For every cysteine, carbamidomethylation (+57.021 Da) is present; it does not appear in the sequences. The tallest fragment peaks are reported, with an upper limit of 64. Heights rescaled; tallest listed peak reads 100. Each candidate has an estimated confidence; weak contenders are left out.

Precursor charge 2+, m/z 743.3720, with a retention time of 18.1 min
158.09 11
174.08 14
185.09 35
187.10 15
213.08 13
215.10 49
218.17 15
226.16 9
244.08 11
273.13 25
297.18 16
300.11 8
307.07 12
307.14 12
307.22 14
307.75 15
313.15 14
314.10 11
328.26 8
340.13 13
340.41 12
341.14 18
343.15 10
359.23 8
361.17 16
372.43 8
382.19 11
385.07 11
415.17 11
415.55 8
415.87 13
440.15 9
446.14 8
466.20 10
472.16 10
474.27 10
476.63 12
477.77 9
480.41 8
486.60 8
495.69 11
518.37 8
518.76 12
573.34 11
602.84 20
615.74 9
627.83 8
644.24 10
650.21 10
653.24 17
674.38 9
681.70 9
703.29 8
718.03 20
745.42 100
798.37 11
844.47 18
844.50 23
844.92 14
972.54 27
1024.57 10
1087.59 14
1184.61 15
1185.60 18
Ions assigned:
y3 +LWR 474.27
y4 +V 573.34
y5 +T 674.38
y6 +A 745.42
y7 +V 844.50
y8 +Q 972.54
y9 +D 1087.59
y10 +P 1184.61
b2 +DV 215.10
y1-NH3 158.09
y8-H2O^2+ 477.77
y11-NH3^2+ 627.83
a2 187.10
internal SPD 300.11
internal PDQ 341.14
y10 isotope 1185.60
Assignment: DVSPDQVATVLWR (almost certain)
Elemental formula: C66H104N18O21 | Calculated mass: 1484.7623 Da | Error: -22.1 ppm | Backbone bonds with an ion: 9 of 12 | Order not fixed by the main ion series: D1-V2, L11-R13

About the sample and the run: The material is from Gallus gallus. Sample details: strain: Hy-line Brown; material: serum; heat stress: chronic cyclic 27-35 °C; method: nanoLC-MS/MS Q-TOF positive mode. Digestion was done with trypsin.